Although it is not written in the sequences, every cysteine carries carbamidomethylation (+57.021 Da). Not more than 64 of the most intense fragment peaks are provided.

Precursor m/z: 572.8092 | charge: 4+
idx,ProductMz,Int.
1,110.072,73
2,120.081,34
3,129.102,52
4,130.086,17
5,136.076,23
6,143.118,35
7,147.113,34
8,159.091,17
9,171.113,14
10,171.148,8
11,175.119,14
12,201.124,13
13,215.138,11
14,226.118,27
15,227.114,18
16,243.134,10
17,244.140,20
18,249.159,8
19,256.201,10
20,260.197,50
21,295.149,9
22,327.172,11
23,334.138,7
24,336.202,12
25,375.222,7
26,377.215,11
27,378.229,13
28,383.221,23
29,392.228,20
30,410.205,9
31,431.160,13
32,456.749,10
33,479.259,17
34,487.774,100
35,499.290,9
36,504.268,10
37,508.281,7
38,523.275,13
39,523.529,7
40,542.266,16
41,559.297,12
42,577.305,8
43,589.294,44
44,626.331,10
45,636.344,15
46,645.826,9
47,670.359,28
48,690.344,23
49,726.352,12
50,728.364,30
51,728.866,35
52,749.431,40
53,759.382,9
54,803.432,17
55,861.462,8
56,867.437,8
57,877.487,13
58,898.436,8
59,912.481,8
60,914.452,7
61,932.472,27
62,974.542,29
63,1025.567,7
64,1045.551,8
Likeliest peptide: VVHFLTTTVHSLNIHPDTTR (highly likely, 90%)
PTMs: none
Precursor mass error: +0.2 ppm
Cleavages seen: 8 of 19
Protein match: Collagen alpha-4(VI) chain (Col6a4, A2AX52)
Position in protein: 653-672
Protein's organism: Mus musculus
Measured neutral mass: 2287.208 Da
Fragment annotation: imm. H = 110.07, y5 = 589.29, imm. F = 120.08, y1 = 175.12, y18^4+ = 523.28, b3 = 336.20, y6 = 726.35, y3 = 377.22, y5^2+ = 295.15, y11^2+ = 645.83, y10^2+ = 577.31, a2 = 171.15, y18^2+ = 1045.55, y18^4+ M+1 = 523.53
Probably mixed in: SRPSNKLEIWEDLK/3 at m/z 572.31, with y1 = 147.11, b2 = 244.14, y2 = 260.20, y3 = 375.22, y4 = 504.27, b5 = 542.27, b6 = 670.36, y5 = 690.34, y6 = 803.43, y7 = 932.47

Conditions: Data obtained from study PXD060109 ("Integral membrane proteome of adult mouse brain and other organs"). The sample was taken from Mus musculus. Sample details: genotype: wild type; material: intestine; extract: integral membrane fraction (carbonate-extracted); time: adult. Enzyme used for proteolysis: trypsin.